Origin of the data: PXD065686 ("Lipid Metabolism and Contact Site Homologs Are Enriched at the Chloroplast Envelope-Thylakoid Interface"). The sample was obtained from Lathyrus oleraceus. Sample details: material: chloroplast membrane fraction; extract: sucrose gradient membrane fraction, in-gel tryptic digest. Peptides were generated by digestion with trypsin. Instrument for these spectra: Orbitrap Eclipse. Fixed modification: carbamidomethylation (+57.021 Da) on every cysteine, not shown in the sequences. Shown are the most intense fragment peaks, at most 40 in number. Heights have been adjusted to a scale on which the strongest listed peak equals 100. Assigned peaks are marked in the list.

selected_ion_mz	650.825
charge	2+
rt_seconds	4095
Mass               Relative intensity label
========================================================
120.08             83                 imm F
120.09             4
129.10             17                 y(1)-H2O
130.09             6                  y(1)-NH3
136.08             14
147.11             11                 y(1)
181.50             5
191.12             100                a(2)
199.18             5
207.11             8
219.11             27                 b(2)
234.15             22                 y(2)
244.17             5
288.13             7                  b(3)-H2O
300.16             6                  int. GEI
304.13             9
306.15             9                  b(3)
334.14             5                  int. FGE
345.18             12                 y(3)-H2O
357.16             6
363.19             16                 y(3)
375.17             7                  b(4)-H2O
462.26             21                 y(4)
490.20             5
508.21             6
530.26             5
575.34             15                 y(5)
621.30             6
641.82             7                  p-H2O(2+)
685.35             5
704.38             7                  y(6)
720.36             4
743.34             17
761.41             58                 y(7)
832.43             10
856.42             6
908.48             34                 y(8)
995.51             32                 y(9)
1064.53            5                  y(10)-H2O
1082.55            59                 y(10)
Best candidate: AFSSFGEIVESK
Conf.: 99%
Modifications: none
Elemental formula: C59H89N13O20
Theoretical neutral mass: 1299.6347 Da
Intensity explained: 83%
Bond coverage: 10 of 11
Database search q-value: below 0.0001
Source protein: RRM domain-containing protein (KIW84_050180, A0A9D5AC37)
Position in protein: 24-35
Stretches of unproven order: A1-F2